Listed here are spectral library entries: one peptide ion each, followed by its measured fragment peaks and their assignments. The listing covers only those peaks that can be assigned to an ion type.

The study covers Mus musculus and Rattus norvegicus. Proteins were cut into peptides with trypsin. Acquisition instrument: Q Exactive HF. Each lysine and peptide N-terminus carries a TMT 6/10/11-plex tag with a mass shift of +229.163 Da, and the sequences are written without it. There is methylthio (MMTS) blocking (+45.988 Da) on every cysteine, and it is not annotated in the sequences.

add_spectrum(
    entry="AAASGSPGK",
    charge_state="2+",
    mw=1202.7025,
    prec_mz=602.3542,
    peakList=[(115.086,1,"internal AA-28"),(143.080,2,"internal AA"),(185.091,2,"internal SP"),(230.169,100,"cleaved tag"),(273.210,17,"a1"),(301.206,40,"b1"),(344.248,10,"a2"),(372.242,34,"b2"),(376.273,13,"y1"),(415.284,10,"a3"),(433.294,2,"y2"),(443.279,17,"b3"),(512.300,2,"b4-18"),(530.310,11,"b4"),(530.348,24,"y3"),(587.331,4,"b5"),(593.350,9,"parent-18^2+"),(617.378,6,"y4"),(761.430,13,"y6"),(832.471,12,"y7"),(903.504,12,"y8")]
)
Probability correct: 99%

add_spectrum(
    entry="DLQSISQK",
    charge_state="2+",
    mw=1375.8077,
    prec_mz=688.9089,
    peakList=[(230.169,100,"cleaved tag"),(317.200,4,"a1"),(345.195,27,"b1"),(376.274,17,"y1"),(430.285,9,"a2"),(458.279,7,"b2"),(558.341,2,"a3"),(586.336,12,"b3"),(591.361,11,"y3"),(645.371,2,"a4"),(655.357,2,"b4-18"),(673.366,8,"b4"),(679.903,6,"parent-18^2+"),(680.396,5,"parent-17^2+"),(704.446,2,"y4"),(791.481,5,"y5"),(919.531,2,"y6"),(1001.539,2,"b7"),(1032.621,2,"y7")]
)
Probability correct: 99%

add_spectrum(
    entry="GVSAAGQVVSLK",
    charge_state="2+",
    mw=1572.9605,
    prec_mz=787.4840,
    peakList=[(159.076,3,"internal SA"),(186.086,6,"internal GQ"),(230.169,100,"cleaved tag"),(259.196,4,"a1"),(287.190,20,"b1"),(358.263,14,"a2"),(376.274,26,"y1"),(386.258,15,"b2"),(445.294,5,"a3"),(473.290,23,"b3"),(489.357,5,"y2"),(516.331,5,"a4"),(544.327,17,"b4"),(576.388,16,"y3"),(615.363,17,"b5"),(672.383,5,"b6"),(675.455,5,"y4"),(774.525,4,"y5"),(778.476,12,"parent-18^2+"),(800.440,5,"b7"),(899.506,5,"b8"),(998.577,7,"b9")]
)
Probability correct: 99%

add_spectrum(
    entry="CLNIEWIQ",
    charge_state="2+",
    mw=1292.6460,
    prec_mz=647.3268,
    peakList=[(147.076,55,"y1"),(159.091,83,"immonium W"),(228.133,2,"internal LN"),(230.169,56,"cleaved tag"),(260.159,16,"y2"),(351.170,18,"a1"),(379.165,39,"b1"),(446.240,4,"y3"),(464.253,18,"a2"),(492.248,30,"b2"),(578.296,17,"a3"),(606.291,72,"b3"),(691.379,15,"a4"),(719.373,31,"b4"),(820.421,9,"a5"),(848.416,100,"b5"),(1006.496,10,"a6"),(1034.493,23,"b6"),(1147.582,3,"b7")]
)
Probability correct: 99%